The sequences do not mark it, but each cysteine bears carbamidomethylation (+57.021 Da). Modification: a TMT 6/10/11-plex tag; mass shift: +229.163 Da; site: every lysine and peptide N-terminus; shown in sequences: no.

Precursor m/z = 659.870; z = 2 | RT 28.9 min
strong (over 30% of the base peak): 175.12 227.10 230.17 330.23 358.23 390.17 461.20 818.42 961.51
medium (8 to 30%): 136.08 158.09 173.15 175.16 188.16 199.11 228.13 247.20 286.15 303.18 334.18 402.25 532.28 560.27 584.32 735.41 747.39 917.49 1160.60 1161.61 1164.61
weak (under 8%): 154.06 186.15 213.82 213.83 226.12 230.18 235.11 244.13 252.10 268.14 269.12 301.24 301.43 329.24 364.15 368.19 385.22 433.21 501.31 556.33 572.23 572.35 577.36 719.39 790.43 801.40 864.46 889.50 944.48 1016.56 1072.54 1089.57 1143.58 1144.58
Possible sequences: {"QPEYAVVQR": 0.99}
Mods: only the fixed ones
Intensity explained: 78%
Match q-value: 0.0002
Protein match: Neuronal cell adhesion molecule (Nrcam, Q810U4)
Protein positions: 545-553
Protein's organism: Mus musculus
Order taken from the database: none
Annotated peaks: tag ion (230.17), a1 (330.23), b1 (358.23), y8 (961.51), y1 (175.12), internal PEYA (461.20), b5 (818.42), internal PE (227.10), internal PEY (390.17), b4 (747.39), internal PEYAV (560.27), y6 (735.41), b3 (584.32), y2-NH3 (286.15), b6 (917.49), immonium Y (136.08), internal PE-CO (199.11), y1-NH3 (158.09), internal VQ (228.13), internal YAV (334.18), y2 (303.18), y3 (402.25), y3-NH3 (385.22), y5 (572.35), internal YA (235.11), a5 (790.43), a4 (719.39), y7 (864.46), a3 (556.33), y4 (501.31), y8-NH3 (944.48), internal EYA (364.15), a6 (889.50), b7 (1016.56), b5-NH3 (801.40)

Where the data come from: The sample was sourced from Mus musculus. Protease used: trypsin. Acquisition details: instrument Q Exactive HF, fragmentation HCD.